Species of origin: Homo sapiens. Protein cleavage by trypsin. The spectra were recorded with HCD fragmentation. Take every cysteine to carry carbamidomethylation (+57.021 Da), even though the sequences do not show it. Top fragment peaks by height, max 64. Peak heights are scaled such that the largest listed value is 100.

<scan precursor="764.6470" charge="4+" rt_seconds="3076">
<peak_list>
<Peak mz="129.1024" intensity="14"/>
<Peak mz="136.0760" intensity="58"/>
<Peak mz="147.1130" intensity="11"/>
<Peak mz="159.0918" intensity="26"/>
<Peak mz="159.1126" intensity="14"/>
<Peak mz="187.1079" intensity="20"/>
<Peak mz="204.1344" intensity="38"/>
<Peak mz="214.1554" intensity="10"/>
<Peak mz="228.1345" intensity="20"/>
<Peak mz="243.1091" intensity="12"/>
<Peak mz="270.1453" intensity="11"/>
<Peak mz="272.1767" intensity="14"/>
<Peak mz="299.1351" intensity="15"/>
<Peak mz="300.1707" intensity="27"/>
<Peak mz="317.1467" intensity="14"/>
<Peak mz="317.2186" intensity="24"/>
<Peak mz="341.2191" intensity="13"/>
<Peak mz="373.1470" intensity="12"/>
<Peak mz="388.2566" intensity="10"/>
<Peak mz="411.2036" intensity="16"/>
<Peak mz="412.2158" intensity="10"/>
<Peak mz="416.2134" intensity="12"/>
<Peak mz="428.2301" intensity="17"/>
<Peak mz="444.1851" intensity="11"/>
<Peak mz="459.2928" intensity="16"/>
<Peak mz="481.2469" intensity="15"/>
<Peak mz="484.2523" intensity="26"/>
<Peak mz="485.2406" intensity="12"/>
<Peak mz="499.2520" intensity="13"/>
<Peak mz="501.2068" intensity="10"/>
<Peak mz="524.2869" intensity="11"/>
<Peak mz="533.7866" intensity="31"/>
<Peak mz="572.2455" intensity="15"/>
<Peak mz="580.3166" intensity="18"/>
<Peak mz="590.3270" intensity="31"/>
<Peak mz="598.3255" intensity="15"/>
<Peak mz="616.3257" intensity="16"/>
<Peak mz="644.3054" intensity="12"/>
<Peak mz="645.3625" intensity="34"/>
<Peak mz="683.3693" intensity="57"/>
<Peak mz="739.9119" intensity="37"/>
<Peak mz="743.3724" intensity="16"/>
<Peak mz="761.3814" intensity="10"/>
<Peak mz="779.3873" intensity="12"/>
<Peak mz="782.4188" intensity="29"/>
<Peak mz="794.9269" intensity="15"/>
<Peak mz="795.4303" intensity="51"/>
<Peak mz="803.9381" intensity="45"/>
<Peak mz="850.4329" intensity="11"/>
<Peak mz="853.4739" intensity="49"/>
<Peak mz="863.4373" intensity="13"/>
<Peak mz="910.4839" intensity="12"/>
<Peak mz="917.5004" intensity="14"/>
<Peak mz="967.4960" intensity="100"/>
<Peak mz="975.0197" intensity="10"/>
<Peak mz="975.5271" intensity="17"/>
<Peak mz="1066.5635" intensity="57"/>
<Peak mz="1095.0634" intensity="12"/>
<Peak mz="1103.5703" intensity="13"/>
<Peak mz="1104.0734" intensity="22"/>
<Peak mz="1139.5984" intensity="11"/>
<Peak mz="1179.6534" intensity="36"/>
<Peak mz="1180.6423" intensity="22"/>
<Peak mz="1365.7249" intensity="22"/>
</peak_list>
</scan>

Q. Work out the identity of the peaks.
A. 967.4960 = y10, 136.0760 = Y immonium, 683.3693 = y13++, 1066.5635 = y11, 795.4303 = y15-NH3++, 853.4739 = y16++, 803.9381 = y15++, 204.1344 = y2, 739.9119 = y14++, 1179.6534 = y12, 645.3625 = y7, 590.3270 = y12++, 533.7866 = y11++, 782.4188 = y8, 300.1707 = int LW, 484.2523 = y10++, 159.0918 = W immonium, 317.2186 = y3, 1104.0734 = y21++ M+1, 1365.7249 = y13, 187.1079 = b2, 228.1345 = int QV, 428.2301 = int QLW, 459.2928 = y5, 616.3257 = b7, 794.9269 = y15-H2O++, 598.3255 = b7-H2O, 159.1126 = y3++, 917.5004 = y17++, 317.1467 = int STGA, 272.1767 = int LW-CO, 129.1024 = y1-H2O, 341.2191 = int VQL, 1103.5703 = y21++, 485.2406 = b6-H2O, 416.2134 = b5, 243.1091 = int NQ, 779.3873 = b8, 1095.0634 = y21-NH3++, 910.4839 = y9, 373.1470 = int GSNN, 270.1453 = b3-H2O, 147.1130 = y1, 444.1851 = int SNNQ, 850.4329 = b9, 761.3814 = b8-H2O, 388.2566 = y4

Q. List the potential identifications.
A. VSTGASLYAGSNNQVQLWLVGQHGEAALGK
Confidence: 99%
Not ruled out: none in contention